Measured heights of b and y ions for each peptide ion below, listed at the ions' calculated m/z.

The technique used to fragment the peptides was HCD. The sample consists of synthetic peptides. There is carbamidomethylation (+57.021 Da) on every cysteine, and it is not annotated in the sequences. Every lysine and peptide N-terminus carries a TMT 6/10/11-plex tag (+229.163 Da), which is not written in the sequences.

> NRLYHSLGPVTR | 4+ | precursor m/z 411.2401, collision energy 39
175.119,766 (y1)
236.648,233 (y4^2)
250.661,455 (b2^2)
276.167,455 (y2)
305.178,67 (b5^3)
307.203,222 (b3^2)
334.189,55 (b6^3)
344.213,78 (b1)
375.235,999 (y3)
388.734,566 (b4^2)
457.264,533 (b5^2)
472.288,411 (y4)
500.314,100 (b2)
500.780,189 (b6^2)
529.309,766 (y5)
585.833,44 (b8^2)
613.398,67 (b3)
642.393,67 (y6)
776.462,222 (b4)

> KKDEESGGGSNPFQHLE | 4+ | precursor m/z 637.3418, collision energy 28
148.060,30 (y1)
261.145,50 (y2)
353.909,150 (b3^3)
385.695,150 (y6^2)
396.923,30 (b4^3)
398.203,220 (y3)
439.938,50 (b5^3)
442.717,20 (y7^2)
468.948,30 (b6^3)
487.955,20 (b7^3)
506.963,20 (b8^3)
525.970,50 (b9^3)
526.262,30 (y4)
530.360,20 (b3^2)
554.980,150 (b10^3)
592.995,999 (b11^3)
594.881,20 (b4^2)
625.346,130 (b12^3)
673.330,30 (y5)
674.368,110 (b13^3)
702.919,10 (b6^2)
717.055,250 (b14^3)
731.429,20 (b7^2)
759.940,20 (b8^2)
762.741,20 (b15^3)
770.383,130 (y6)
788.451,30 (b9^2)
831.967,70 (b10^2)
884.426,20 (y7)
888.988,270 (b11^2)
1011.049,50 (b13^2)
1487.640,10 (y14)

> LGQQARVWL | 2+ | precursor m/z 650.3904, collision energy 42
132.102,100 (y1)
318.181,266 (y2)
343.254,988 (b1)
400.276,477 (b2)
442.269,999 (b6^2)
491.803,155 (b7^2)
528.334,733 (b3)
573.351,178 (y4)
584.843,200 (b8^2)
644.388,100 (y5)
656.393,688 (b4)
727.430,466 (b5)
900.505,133 (y7)
957.526,910 (y8)

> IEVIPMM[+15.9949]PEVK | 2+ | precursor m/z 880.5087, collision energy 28
343.254,160 (b1)
376.276,180 (y1)
472.297,230 (b2)
475.344,110 (y2)
538.788,50 (y7^2)
571.365,410 (b3)
595.330,20 (y8^2)
684.449,999 (b4)
701.440,210 (y4)
781.502,20 (b5)
912.543,40 (b6)
1059.578,60 (b7)
1076.568,370 (y7)
1189.652,50 (y8)
1285.673,10 (b9)
1288.721,20 (y9)
1384.742,20 (b10)
1417.763,30 (y10)

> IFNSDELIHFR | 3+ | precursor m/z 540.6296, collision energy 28
175.119,110 (y1)
230.127,320 (y3^2)
286.669,220 (y4^2)
322.187,290 (y2)
343.211,170 (y5^2)
343.254,160 (b1)
407.732,160 (y6^2)
459.246,999 (y3)
465.246,60 (y7^2)
490.323,210 (b2)
508.762,60 (y8^2)
572.330,839 (y4)
604.366,320 (b3)
639.317,30 (y10^2)
649.851,80 (b9^2)
685.414,350 (y5)
691.398,150 (b4)
723.385,20 (b10^2)
806.425,460 (b5)
814.457,220 (y6)
929.484,80 (y7)
935.467,659 (b6)
1016.516,40 (y8)
1048.551,300 (b7)
1161.635,90 (b8)

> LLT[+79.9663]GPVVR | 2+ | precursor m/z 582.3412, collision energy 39
175.119,999 (y1)
274.187,90 (y2)
343.254,579 (b1)
373.256,10 (y3)
456.338,210 (b2)
470.309,90 (y4)
527.330,629 (y5)
694.374,10 (b4)

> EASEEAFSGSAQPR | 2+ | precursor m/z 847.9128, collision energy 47
175.119,490 (y1)
272.172,589 (y2)
359.213,999 (b1)
400.230,70 (y3)
430.250,390 (b2)
471.267,80 (y4)
517.282,260 (b3)
558.299,30 (y5)
615.321,60 (y6)
646.325,370 (b4)
702.353,50 (y7)
775.367,599 (b5)
846.404,360 (b6)
849.421,30 (y8)
920.458,70 (y9)
993.473,50 (b7)
1049.501,30 (y10)
1080.505,20 (b8)
1137.526,10 (b9)
1336.613,10 (y13)